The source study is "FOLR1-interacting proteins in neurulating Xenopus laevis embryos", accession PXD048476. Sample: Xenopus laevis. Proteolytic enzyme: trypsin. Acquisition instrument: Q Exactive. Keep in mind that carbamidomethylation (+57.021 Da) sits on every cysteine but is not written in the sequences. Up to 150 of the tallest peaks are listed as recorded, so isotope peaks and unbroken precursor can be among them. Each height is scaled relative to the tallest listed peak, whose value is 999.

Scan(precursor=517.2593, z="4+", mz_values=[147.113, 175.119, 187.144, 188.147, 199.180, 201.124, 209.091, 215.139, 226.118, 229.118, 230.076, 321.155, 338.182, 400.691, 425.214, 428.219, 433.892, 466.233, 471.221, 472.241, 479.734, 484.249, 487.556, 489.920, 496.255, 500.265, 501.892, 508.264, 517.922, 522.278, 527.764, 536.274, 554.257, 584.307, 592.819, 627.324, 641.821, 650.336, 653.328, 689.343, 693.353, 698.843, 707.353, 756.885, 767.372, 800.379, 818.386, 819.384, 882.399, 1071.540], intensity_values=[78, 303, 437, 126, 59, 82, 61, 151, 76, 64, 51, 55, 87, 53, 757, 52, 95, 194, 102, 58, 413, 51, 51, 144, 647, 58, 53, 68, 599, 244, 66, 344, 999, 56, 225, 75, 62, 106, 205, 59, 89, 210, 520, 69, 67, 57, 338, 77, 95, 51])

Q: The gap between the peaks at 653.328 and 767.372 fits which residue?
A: The interval measures 114.044 and matches asparagine (N), residue mass 114.043.

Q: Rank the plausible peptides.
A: NKNAQHQHILN(deam)NVESYR
Match probability: 90%
Also possible: NKNAQHQHILNN(deam)VESYR 5%
The fragments leave the site open.

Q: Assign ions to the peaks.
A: y1 at 175.119, internal-LN(deam)-CO at 201.124, b2-NH3 at 226.118, internal-LN(deam) at 229.118, internal-N(deam)N at 230.076, y2-NH3 at 321.155, y2 at 338.182, y3 at 425.214, b4 at 428.219, b11^3+ at 433.892, b8-NH3^2+ at 471.221, b8^2+ at 479.734, b9-NH3^2+ at 527.764, b9^2+ at 536.274, y4 at 554.257, b10-NH3^2+ at 584.307, b10^2+ at 592.819, b11-NH3^2+ at 641.821, b11^2+ at 650.336, y5 at 653.328, parent^3+ at 689.343, b6 at 693.353, b12-NH3^2+ at 698.843, b12^2+ at 707.353, b13^2+ at 756.885, y6 at 767.372, y7 at 882.399, b9 at 1071.540

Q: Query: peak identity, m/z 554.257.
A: The ion observed at m/z 554.257 is y4. It represents the last 4 residues (ESYR), charge 1+.